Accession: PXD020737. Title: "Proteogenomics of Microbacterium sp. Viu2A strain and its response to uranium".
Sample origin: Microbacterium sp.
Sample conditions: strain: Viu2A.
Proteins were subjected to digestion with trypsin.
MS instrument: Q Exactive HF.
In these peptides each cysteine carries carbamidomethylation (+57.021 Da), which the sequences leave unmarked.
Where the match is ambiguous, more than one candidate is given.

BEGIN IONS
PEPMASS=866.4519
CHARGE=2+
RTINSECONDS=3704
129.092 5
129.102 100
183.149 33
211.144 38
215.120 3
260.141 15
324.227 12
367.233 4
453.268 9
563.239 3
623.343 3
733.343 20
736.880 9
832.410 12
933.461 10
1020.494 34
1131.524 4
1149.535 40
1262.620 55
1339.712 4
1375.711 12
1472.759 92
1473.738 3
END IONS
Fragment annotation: int PI-28 183.149, int PI 211.144, b2 260.141, int PII 324.227, int PIIE 453.268, y5 563.239, y7 733.343, y14^2 736.880, y8 832.410, y9 933.461, y10 1020.494, y11-18 1131.524, y11 1149.535, y12 1262.620, y13 1375.711, y14 1472.759
Interpretation: MKPIIESTVGIRGTDD (prob. 99%)
Elemental formula: C73H126N20O26S; Calculated monoisotopic mass: 1730.8873 Da; Error: +1.1 ppm; Bonds covered: 9 of 15; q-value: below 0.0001; Measured neutral mass: 1730.889 Da; Order taken from the database: M1-K2, G10-I11, R12-D16